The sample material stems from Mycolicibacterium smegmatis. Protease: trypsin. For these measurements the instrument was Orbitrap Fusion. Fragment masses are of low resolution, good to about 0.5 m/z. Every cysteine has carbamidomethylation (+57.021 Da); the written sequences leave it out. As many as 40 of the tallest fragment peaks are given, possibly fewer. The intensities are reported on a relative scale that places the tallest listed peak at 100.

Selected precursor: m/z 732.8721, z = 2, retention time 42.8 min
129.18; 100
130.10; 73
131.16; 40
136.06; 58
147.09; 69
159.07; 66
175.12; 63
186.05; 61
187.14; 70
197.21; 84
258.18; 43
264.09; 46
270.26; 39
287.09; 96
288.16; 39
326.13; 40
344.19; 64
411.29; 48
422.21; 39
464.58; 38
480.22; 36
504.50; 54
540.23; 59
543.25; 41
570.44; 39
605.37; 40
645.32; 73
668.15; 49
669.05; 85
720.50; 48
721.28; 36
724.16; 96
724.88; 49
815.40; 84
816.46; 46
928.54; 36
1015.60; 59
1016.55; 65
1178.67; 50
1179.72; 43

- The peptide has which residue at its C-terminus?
  That is lysine (K).

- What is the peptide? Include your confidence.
  TGQYSIFKEYTK
ID confidence: almost certain, 99%

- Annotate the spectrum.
  147.09 [y1] | 411.29 [y3] | 540.23 [y4] | 815.40 [y6] | 928.54 [y7] | 1015.60 [y8] | 1178.67 [y9] | 159.07 [b2] | 287.09 [b3] | 129.18 [y1-H2O] | 422.21 [a4] | 724.16 [precursor-H2O++] | 136.06 [imm Y] | 816.46 [y6 isotope] | 1179.72 [y9 isotope]

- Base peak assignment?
  The signal at m/z 129.18 corresponds to y1-H2O, namely the last residue (K), charge 1+ after loss of water.

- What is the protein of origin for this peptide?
  Ferredoxin-dependent glutamate synthase 1 (MSMEG_6459, A0R684), residues 847 to 858; number of other genes with the same peptide: 1.